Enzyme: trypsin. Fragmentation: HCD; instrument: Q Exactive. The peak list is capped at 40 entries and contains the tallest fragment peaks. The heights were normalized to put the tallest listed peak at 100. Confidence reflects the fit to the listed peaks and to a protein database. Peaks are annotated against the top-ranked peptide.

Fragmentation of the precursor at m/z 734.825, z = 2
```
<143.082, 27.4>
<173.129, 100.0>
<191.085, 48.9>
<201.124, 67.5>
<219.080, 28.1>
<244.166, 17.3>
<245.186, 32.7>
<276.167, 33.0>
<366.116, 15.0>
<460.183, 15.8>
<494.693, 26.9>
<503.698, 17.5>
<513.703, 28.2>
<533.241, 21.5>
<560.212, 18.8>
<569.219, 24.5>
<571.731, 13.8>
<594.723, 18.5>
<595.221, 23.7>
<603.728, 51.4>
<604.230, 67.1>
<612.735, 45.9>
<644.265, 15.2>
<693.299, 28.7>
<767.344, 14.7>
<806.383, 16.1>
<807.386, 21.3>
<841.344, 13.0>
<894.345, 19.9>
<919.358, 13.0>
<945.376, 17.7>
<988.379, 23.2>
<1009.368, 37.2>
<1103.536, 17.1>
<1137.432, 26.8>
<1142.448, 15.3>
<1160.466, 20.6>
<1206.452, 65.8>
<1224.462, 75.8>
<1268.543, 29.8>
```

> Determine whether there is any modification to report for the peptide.
Yes, it carries oxidation on M3.

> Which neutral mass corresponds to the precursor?
The neutral mass is 1467.635 Da, from (m/z − 1.00728) × 2.

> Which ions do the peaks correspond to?
245.186 = y2 +IL, 1103.536 = y9, 219.080 = b2 +SM, 366.116 = b3 +M[Oxidation], 894.345 = b7, 1009.368 = b8 +D, 1137.432 = b9 +Q, 569.219 = b9++, 1224.462 = b10 +S, 612.735 = b10++, 945.376 = b8-CH4SO, 560.212 = b9-H2O++, 1160.466 = b10-CH4SO, 1206.452 = b10-H2O, 603.728 = b10-H2O++, 191.085 = a2, 173.129 = internal-SI-CO, 201.124 = internal-SI, 604.230 = b10-H2O++ isotope

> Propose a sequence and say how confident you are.
SMM[Oxidation]QDREDQSIL
Probability: 0.98

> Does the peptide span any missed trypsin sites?
1 left uncut: after R6.